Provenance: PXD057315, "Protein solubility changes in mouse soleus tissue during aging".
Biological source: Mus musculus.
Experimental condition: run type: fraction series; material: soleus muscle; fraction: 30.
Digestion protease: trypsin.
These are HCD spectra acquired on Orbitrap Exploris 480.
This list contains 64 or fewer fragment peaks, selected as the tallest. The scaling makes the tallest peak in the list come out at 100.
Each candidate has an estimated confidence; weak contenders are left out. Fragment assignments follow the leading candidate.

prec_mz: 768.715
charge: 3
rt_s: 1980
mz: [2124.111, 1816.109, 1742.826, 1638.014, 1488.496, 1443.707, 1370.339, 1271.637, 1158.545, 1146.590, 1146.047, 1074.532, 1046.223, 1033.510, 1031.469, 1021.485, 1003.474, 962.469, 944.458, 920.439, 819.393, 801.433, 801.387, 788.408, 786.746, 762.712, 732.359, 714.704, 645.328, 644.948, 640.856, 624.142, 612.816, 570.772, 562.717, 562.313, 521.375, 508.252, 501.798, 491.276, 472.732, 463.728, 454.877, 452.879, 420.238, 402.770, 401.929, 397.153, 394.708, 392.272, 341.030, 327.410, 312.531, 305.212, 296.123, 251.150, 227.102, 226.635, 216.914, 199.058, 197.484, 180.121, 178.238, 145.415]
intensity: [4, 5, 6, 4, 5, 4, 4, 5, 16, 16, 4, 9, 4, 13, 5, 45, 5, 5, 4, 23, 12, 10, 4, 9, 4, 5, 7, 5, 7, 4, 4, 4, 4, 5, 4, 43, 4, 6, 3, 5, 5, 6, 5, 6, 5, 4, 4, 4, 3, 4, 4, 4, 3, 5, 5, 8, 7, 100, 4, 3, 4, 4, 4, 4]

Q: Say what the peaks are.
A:
m/z 645.33: y6+
m/z 732.36: y7+ +S
m/z 819.39: y8+ +S
m/z 920.44: y9+ +T
m/z 1021.49: y10+ +T
m/z 1158.55: y11+ +H
m/z 1271.64: y12+ +L
m/z 1742.83: y17+
m/z 420.24: b1+ +(tmtpro)-D
m/z 491.28: b2+ +A
m/z 562.31: b3+ +A
m/z 788.41: b5+ +PE
m/z 962.47: b7+ +SS
m/z 1033.51: b8+ +A
m/z 1146.59: b9+ +L
m/z 801.39: y8-H2O+
m/z 1003.47: y10-H2O+
m/z 570.77: y11-H2O++
m/z 944.46: b7-H2O+
m/z 762.71: prec-H2O+++
m/z 227.10: int(PE)
m/z 251.15: int(LH)
m/z 305.21: whole tag

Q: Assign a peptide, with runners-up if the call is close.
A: (tmtpro)-DAAPESSALHTTSSPTSQGR
Est. probability: 99%

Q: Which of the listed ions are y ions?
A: y6, y7, y8, y9, y10, y11, y12 and y17.

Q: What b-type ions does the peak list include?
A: b1, b2, b3, b5, b7, b8 and b9.

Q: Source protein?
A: FH1/FH2 domain-containing protein 3 (Fhod3, Q76LL6), residues 446 to 465.